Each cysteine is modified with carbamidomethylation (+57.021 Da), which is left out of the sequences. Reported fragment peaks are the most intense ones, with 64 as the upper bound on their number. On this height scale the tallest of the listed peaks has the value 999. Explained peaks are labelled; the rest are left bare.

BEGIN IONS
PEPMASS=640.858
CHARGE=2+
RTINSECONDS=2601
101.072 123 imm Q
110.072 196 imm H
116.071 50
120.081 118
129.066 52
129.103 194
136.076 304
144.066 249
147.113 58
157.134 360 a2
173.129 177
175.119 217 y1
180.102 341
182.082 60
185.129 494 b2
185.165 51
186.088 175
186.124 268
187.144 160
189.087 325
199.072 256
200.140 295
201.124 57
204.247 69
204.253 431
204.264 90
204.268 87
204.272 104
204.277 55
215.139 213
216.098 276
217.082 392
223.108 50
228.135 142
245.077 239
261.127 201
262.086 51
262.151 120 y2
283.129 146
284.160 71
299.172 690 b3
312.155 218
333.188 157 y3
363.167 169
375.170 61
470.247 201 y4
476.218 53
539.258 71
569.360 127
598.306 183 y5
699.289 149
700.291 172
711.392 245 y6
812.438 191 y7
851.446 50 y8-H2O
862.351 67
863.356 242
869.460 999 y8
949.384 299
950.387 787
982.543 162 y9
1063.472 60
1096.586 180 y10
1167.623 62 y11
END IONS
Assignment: IANLGTLQHASR 99%
Calculated monoisotopic mass: 1279.6997 Da
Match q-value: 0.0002
Measured neutral mass: 1279.701 Da

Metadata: Proteins were digested with trypsin. Spectrometer: Q Exactive.